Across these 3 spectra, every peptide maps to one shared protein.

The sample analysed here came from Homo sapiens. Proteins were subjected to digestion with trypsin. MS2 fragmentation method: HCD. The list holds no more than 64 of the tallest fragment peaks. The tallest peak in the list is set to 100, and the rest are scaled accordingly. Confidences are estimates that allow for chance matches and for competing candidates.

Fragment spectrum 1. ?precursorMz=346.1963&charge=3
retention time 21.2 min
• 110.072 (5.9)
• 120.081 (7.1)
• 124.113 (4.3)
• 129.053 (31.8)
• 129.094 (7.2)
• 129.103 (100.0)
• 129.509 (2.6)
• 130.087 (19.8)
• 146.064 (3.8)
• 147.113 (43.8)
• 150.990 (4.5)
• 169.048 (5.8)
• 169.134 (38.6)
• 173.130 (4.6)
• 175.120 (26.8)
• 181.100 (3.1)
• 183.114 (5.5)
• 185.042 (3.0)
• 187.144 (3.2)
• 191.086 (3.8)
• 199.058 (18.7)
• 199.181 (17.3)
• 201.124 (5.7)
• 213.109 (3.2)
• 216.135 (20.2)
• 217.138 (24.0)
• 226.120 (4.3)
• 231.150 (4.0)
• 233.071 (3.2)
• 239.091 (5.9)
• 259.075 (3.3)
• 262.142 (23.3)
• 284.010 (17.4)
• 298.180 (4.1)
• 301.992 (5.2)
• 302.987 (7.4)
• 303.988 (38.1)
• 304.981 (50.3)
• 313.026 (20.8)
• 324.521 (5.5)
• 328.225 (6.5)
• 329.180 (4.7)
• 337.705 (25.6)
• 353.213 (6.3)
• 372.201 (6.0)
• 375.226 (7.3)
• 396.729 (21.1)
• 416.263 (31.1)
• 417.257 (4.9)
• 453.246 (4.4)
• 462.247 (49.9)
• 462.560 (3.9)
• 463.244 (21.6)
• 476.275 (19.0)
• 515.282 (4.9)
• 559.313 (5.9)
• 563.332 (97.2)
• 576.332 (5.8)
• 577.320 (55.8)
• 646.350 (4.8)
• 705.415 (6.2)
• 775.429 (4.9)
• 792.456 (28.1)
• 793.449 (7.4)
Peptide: IMSKTTLDK
Probability: 0.99
Alternative assignments: n/a
Peaks accounted for: 129.10 [y1-H2O] | 130.09 [y1-NH3] | 147.11 [y1] | 217.14 [a2] | 262.14 [y2] | 353.21 [y6++] | 375.23 [y3] | 396.73 [y7++] | 453.25 [y8-H2O++] | 462.25 [y8++] | 476.28 [y4] | 559.31 [y5-H2O] | 577.32 [y5] | 705.42 [y6] | 775.43 [b7] | 792.46 [y7]

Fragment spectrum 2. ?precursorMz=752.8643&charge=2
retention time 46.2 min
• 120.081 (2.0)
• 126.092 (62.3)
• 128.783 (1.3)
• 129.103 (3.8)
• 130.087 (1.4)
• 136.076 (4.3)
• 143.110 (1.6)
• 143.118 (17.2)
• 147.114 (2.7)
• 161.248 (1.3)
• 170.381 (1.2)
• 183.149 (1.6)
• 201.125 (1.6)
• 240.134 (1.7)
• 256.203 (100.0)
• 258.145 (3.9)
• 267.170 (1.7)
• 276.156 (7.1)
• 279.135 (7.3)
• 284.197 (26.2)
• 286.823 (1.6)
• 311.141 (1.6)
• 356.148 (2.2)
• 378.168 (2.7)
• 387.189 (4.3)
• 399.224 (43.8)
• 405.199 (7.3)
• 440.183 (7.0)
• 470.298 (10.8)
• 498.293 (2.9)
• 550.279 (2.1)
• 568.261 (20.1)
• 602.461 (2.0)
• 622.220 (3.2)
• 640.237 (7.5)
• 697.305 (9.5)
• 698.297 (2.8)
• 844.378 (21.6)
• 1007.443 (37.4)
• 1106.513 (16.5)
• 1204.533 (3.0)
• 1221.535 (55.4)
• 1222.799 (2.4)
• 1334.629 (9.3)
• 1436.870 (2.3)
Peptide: (+42.01)-KLDVYFEYEEK
Probability: 0.85
Alternative assignments: K(+42.01)LDVYFEYEEK (confidence 0.10)
The doubt is over which residue is modified.
Peaks accounted for (first sequence): 120.08 [immonium F] | 129.10 [y1-H2O] | 130.09 [y1-NH3] | 136.08 [immonium Y] | 143.12 [a1] | 147.11 [y1] | 256.20 [a2] | 258.15 [y2-H2O] | 267.17 [b2-NH3] | 276.16 [y2] | 284.20 [b2] | 311.14 [int YF] | 378.17 [int DVY] | 387.19 [y3-H2O] | 399.22 [b3] | 405.20 [y3] | 440.18 [int YFE] | 470.30 [a4] | 498.29 [b4] | 568.26 [y4] | 697.31 [y5] | 844.38 [y6] | 1007.44 [y7] | 1106.51 [y8] | 1221.54 [y9] | 1334.63 [y10]

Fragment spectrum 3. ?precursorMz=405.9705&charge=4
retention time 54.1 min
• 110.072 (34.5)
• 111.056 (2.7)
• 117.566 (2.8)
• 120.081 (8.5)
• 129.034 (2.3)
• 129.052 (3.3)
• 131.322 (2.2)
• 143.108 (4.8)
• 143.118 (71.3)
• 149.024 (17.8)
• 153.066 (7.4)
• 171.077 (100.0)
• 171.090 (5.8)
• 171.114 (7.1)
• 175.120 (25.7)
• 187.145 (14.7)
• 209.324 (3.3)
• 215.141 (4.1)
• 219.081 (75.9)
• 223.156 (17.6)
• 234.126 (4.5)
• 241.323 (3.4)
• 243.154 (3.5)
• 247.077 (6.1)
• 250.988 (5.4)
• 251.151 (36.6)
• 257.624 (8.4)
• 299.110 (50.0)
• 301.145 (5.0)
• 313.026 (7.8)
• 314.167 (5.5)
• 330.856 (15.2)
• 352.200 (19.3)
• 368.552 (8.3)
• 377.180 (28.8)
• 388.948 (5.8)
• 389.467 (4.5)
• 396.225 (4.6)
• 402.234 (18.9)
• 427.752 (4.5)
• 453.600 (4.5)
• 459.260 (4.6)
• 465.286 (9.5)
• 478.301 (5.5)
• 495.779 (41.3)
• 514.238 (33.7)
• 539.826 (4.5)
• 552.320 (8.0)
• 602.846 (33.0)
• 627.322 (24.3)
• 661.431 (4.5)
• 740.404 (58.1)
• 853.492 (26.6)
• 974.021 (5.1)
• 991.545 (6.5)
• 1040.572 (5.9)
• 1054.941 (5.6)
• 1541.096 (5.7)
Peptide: DMGITLHLLLHSDR
Probability: 0.99
Alternative assignments: n/a
Peaks accounted for: 110.07 [immonium H] | 143.12 [int GI-CO] | 171.11 [int GI] | 175.12 [y1] | 187.15 [int IT-CO] | 215.14 [int IT] | 219.08 [a2] | 223.16 [int LH-CO] | 247.08 [b2] | 251.15 [int LH] | 257.62 [y4++] | 314.17 [y5++] | 330.86 [y8+++] | 352.20 [int TLH] | 368.55 [y9+++] | 377.18 [y3] | 402.23 [y10+++] | 465.29 [int ITLH] | 495.78 [y8++] | 514.24 [y4] | 552.32 [y9++] | 602.85 [y10++] | 627.32 [y5] | 740.40 [y6] | 853.49 [y7]

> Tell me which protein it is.
Sec1 family domain-containing protein 1 (SCFD1, Q8WVM8).

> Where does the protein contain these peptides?
DMGITLHLLLHSDR (67-80), KLDVYFEYEEK (417-427), IMSKTTLDK (428-436).

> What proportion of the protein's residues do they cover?
That is 34 of 642 residues, so 5%.